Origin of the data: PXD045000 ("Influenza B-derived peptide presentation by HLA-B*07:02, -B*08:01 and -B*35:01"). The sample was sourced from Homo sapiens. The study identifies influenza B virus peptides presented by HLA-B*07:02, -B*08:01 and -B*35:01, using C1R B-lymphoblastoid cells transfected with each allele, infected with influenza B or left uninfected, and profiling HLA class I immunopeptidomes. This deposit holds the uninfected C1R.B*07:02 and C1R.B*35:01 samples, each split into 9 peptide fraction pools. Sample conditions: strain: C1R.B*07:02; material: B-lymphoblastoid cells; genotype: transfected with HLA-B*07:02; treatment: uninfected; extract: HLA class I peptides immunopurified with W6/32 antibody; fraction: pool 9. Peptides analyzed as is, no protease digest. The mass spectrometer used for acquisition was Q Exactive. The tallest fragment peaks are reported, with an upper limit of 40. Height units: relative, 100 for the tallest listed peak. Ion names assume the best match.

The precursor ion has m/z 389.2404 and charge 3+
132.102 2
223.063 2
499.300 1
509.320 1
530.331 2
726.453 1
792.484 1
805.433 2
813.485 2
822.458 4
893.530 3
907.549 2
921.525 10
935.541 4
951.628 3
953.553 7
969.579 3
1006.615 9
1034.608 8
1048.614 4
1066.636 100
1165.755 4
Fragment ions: {"y1": 132.10, "y4": 530.33, "y6": 726.45, "y7": 813.49, "y8": 969.58, "y9": 1066.64, "b7": 792.48, "b8": 921.53, "b9": 1034.61, "y9-18": 1048.61, "a8": 893.53, "a9": 1006.62}
Candidates, best first:
* VPRSPVRELL [99%]
Modified residues: none
Molecular formula: C52H92N16O14
Mass error: +1.3 ppm
Share of listed intensity explained: 83%
Bonds covered: 8 of 9
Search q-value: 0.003
Protein match: Endoribonuclease Dicer (DICER1, Q9UPY3)
Position in protein: 1849-1858